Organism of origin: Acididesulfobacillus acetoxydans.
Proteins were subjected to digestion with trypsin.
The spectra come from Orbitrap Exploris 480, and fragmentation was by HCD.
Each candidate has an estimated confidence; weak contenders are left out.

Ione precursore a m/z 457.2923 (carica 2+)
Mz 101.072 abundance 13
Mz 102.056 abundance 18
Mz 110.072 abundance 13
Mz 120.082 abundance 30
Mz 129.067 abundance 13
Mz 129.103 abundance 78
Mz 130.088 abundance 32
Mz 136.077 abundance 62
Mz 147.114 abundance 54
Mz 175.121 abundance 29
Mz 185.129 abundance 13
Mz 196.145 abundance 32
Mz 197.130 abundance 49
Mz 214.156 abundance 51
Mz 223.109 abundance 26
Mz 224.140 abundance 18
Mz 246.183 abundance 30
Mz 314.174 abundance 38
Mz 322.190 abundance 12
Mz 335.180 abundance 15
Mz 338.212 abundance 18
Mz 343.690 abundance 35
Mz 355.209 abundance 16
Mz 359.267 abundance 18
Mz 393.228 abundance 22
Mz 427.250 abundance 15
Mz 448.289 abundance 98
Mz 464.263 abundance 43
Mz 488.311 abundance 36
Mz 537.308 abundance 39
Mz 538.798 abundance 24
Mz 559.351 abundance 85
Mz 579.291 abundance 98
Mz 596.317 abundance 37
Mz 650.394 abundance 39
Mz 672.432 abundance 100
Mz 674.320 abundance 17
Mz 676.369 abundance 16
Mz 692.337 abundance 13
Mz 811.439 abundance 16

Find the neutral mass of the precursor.
The expression (m/z − 1.00728) × 2 evaluates to 912.570 Da.

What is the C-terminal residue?
That is lysine (K).

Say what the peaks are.
147.114: y1+ +K
246.183: y2+ +V
359.267: y3+ +I
488.311: y4+ +E
559.351: y5+ +A
672.432: y6+ +L
129.103: y1-H2O+
130.088: y1-NH3+
224.140: b2-H2O+
338.212: b3-NH3+
537.308: b5-H2O+
650.394: b6-H2O+
101.072: a1+
214.156: a2+
448.289: precursor-H2O++
185.129: LA internal
314.174: LAE internal
102.056: Imm-E

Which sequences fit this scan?
QILAEIVK (firm, 99%)

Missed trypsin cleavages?
Zero missed sites.

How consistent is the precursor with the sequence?
Since the calculated m/z is 457.2895, the error works out to +6.2 ppm.

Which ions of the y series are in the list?
y1, y2, y3, y4, y5 and y6.